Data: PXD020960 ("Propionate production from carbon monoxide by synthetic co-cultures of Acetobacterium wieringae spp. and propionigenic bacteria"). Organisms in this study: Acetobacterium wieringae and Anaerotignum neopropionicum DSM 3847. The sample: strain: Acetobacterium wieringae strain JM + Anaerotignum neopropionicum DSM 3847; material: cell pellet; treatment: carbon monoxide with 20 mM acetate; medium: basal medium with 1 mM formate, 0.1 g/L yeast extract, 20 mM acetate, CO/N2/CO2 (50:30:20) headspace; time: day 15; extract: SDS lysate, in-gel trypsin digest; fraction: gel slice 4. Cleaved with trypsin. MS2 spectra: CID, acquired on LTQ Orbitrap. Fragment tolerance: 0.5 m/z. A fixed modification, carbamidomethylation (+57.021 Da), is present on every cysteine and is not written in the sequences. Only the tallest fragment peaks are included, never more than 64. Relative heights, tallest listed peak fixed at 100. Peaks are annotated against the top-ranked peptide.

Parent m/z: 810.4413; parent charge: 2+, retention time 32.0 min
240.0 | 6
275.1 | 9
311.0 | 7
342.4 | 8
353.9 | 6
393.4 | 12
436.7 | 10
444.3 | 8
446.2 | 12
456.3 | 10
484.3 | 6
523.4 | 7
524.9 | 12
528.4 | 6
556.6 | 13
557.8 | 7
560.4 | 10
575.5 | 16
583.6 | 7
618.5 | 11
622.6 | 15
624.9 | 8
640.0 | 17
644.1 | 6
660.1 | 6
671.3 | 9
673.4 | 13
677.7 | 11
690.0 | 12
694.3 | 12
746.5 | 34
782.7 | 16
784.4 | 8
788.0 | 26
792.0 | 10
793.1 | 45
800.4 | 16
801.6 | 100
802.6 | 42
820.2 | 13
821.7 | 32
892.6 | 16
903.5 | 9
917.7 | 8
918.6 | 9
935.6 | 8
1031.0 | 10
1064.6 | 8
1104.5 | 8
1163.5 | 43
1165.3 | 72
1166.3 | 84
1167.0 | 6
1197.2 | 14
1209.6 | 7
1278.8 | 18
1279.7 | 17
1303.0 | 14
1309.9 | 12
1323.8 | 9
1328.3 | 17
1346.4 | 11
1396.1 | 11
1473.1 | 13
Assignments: 275.1 = y_2 +KK, 935.6 = y_8, 1064.6 = y_9 +E, 1165.3 = y_10 +T, 583.6 = y_10++, 1278.8 = y_11 +I, 640.0 = y_11++, 342.4 = b_3 +ELV, 800.4 = b_7, 484.3 = y_4-H2O, 528.4 = a_5, 801.6 = p-H2O++, 1279.7 = y_11 isotope
Peptide candidates:
- ELVITEDGFNNIKK, 90%
Molecular formula: C72H118N18O24 | Precursor error: +7.0 ppm | Bond coverage: 6 of 13 | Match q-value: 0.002 | Protein's organism: Acetobacterium wieringae | Precursor neutral mass: 1618.868 Da | Order not shown by the fragments: E1-V3, G8-I12